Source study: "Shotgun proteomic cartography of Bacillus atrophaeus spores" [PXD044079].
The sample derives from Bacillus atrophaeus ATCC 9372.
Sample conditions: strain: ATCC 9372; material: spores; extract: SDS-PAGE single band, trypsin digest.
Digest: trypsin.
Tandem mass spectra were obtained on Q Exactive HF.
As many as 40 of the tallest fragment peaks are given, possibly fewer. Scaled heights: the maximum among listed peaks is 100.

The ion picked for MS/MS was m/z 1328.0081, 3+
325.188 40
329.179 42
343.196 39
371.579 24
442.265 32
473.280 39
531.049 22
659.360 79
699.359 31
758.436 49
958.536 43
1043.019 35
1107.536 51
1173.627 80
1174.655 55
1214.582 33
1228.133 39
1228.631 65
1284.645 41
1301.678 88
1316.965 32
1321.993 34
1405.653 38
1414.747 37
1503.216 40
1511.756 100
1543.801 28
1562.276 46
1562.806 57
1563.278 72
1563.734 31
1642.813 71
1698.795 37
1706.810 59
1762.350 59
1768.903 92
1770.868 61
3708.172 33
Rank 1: IGTAVQEC(+57.02)TPNGVTVGKKDEEPEQIQSQTVVWAAGVR
Match confidence: probable, 90%
Formula: C170H277N49O59S
Share of listed intensity explained: 73%
Protein: NAD-disulfide oxidoreductase (BATR1942_13880, A0ABM5M0M1)
Stretches of unproven order: I1-A4, P10-V15, G16-E20, P22-Q24, S27-Q28, A33-R37
Assigned peaks: {"y5": 473.280, "y6 +W": 659.360, "y7 +V": 758.436, "y9 +TV": 958.536, "y11 +SQ": 1173.627, "y12 +Q": 1301.678, "y13 +I": 1414.747, "y16 +PEQ": 1768.903, "y22++": 1228.133, "y28++": 1511.756, "y29++ +T": 1562.276, "y31++ +EC(+57.02)": 1706.810, "y32++ +Q": 1770.868, "b4": 343.196, "b5 +V": 442.265, "b7 +QE": 699.359, "b20++": 1043.019, "b21++ +E": 1107.536, "b29++": 1563.278, "y12-NH3": 1284.645, "y32-NH3++": 1762.350, "b4-H2O": 325.188, "p-H2O+++": 1321.993, "int IQS": 329.179, "y22++ isotope": 1228.631}